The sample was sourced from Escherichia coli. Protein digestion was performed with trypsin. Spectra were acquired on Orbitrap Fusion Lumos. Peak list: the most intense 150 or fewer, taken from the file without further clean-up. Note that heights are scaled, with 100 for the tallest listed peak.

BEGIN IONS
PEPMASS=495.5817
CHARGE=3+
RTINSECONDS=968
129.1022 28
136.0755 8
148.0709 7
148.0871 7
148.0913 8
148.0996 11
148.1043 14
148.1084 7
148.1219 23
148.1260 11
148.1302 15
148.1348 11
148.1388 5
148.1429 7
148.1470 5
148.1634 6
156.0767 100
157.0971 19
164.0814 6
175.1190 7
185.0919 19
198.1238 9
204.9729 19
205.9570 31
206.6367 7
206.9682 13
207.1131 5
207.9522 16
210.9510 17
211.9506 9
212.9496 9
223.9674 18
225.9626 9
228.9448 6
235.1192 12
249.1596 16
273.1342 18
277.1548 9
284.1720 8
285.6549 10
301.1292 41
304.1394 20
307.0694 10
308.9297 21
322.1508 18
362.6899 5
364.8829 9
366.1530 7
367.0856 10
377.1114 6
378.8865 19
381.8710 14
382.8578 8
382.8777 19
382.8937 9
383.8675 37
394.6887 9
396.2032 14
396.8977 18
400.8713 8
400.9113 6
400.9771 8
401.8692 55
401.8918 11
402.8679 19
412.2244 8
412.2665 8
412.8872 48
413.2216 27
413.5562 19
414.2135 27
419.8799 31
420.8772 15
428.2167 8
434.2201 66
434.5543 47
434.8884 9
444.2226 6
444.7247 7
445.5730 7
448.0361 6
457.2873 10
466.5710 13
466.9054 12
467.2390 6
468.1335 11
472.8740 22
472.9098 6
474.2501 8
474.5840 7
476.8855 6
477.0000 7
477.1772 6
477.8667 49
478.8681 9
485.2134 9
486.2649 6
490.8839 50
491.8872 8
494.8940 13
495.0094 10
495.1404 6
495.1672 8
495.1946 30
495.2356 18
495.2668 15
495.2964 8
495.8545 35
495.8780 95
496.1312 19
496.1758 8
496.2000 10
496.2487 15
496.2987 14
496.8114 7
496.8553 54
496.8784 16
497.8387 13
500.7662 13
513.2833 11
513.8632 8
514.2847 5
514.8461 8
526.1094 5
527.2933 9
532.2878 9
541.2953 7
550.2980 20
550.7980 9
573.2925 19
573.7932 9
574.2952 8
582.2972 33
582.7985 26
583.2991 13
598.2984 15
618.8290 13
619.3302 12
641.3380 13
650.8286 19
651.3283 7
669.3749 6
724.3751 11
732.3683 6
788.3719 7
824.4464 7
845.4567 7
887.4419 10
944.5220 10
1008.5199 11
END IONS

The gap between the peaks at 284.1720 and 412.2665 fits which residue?
They sit 128.0945 apart, and that matches lysine (K) (residue mass 128.0950).

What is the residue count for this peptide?
It contains 12 residues.

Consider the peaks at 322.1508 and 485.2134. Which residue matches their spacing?
The gap is 163.0626, which matches tyrosine (Y), residue mass 163.0633.

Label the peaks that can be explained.
156.08 y1; 434.22 y10³⁺; 434.55 y10³⁺+i; 582.30 y9²⁺; 414.21 internal HYI; 582.80 y9²⁺+i; 304.14 b3-H2O; 550.30 y9-CH4SO²⁺; 573.29 y9-H2O²⁺; 185.09 b2; 157.10 a2; 650.83 y10²⁺; 322.15 b3; 598.30 b5; 618.83 y10-CH4SO²⁺; 466.57 y11³⁺; 500.77 y8²⁺; 641.34 y5; 583.30 y9²⁺+2i; 619.33 y10-CH4SO²⁺+i; 466.91 y11³⁺+i; 513.28 internal HYIV; 724.38 y6-CH4SO; 887.44 y7; 434.89 y10³⁺+2i; 573.79 y9-H2O²⁺+i; 394.69 y6²⁺; 550.80 y9-CH4SO²⁺+i; 198.12 y3-NH3²⁺; 527.29 y4; 485.21 b4; 574.30 y9-H2O²⁺+2i; 284.17 y2; 136.08 imm. Y; 412.22 y7-CH4SO²⁺; 412.27 y3; 474.25 precursor-CH4SO³⁺; 474.58 precursor-CH4SO³⁺+i; 788.37 y6; 444.72 y7²⁺+i; 651.33 y10²⁺+i; 206.64 y3²⁺; 486.26 internal NDKK; 467.24 y11³⁺+2i; 444.22 y7²⁺; 377.11 internal M(+15.99)ND; 514.28 internal HYIV+i; 362.69 y6-CH4SO²⁺

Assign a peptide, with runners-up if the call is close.
* SPHYIVM(+15.99)NDKKH (prob. 99%)